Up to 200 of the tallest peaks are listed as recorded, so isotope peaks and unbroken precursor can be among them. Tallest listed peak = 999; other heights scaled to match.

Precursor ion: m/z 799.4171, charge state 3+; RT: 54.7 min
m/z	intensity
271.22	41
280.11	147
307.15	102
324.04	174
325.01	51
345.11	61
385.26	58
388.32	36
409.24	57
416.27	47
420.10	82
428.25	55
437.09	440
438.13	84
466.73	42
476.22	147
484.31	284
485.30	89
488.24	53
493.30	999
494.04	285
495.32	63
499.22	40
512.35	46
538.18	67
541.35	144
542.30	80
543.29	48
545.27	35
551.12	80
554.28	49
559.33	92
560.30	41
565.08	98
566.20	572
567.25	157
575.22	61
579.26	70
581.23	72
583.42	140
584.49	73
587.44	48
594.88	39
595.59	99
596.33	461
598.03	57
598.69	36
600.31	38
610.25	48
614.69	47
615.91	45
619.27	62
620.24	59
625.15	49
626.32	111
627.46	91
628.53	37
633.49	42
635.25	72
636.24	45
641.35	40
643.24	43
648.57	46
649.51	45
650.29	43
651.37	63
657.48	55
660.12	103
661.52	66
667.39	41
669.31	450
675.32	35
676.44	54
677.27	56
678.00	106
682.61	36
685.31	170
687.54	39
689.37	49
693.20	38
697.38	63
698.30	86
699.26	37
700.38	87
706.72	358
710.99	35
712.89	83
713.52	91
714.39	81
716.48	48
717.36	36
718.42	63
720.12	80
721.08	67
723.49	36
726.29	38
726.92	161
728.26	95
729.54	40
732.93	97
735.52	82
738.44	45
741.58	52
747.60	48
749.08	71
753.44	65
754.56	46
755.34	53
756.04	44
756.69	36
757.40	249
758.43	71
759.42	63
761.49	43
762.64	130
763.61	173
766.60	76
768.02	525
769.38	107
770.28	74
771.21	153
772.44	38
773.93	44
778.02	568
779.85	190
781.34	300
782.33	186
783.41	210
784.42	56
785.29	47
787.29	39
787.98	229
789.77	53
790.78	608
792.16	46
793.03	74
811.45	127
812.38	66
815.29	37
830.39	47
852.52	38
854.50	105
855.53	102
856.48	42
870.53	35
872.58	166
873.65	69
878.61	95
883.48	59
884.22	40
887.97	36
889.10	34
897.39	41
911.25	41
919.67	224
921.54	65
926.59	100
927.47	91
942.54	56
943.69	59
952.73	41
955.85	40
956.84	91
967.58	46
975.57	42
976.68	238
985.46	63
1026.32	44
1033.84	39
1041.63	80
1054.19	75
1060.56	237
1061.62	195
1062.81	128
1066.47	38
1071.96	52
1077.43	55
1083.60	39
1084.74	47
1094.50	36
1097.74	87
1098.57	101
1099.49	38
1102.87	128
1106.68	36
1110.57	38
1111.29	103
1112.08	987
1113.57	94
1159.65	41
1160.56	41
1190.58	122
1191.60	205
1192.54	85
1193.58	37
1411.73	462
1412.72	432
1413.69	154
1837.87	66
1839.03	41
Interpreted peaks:
- 559.33: y4
- 872.58: y7
- 437.09: y7++
- 985.46: y8
- 493.30: y8++
- 669.31: y11++
- 476.22: b5
- 676.44: b7
- 1060.56: b10
- 1159.65: b11
- 1411.73: b13
- 706.72: b13++
- 811.45: b15++
- 1837.87: b17
- 919.67: b17++
- 757.40: y6-H2O
- 854.50: y7-H2O
- 1097.74: y19-H2O++
- 541.35: y4-H2O or b15+++
- 560.30: y4 M+1
- 873.65: y7 M+1
- 1061.62: b10 M+1
- 1412.72: b13 M+1
- 1839.03: b17 M+1
Proposed peptide: LAAGYEAIRDVHDLPTDLRDR
Certainty: very likely
Molecular formula: C103H166N32O34 | Calculated monoisotopic mass: 2395.2244 Da | Cleavages seen: 8 of 20 | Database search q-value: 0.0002 | Protein match: Inorganic pyrophosphatase (ppa, A0A1E7YYR4) | Position in protein: 113-133 | Species: Acidithiobacillus caldus | Neutral mass: 2395.229 Da

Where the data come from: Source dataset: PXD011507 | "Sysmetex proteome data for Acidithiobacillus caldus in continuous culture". The sample material stems from Acidithiobacillus caldus. Reference proteome of the acidophilic sulfur-oxidising bacterium Acidithiobacillus caldus grown axenically in continuous culture, part of a biomining project studying planktonic and biofilm cells of single and mixed acidophile cultures on chalcopyrite. The sample: strain: DSM 8584; genome: GCF_000175575.2; setting: axenic continuous culture, 38 °C; medium: Mackintosh basal salt medium with 5 mM potassium tetrathionate, pH 2.0. The protein sample was treated with trypsin for digestion. Peptides were fragmented with CID and the spectra were recorded on LTQ Orbitrap Elite. The fragment scans are low resolution (about ±0.5 m/z).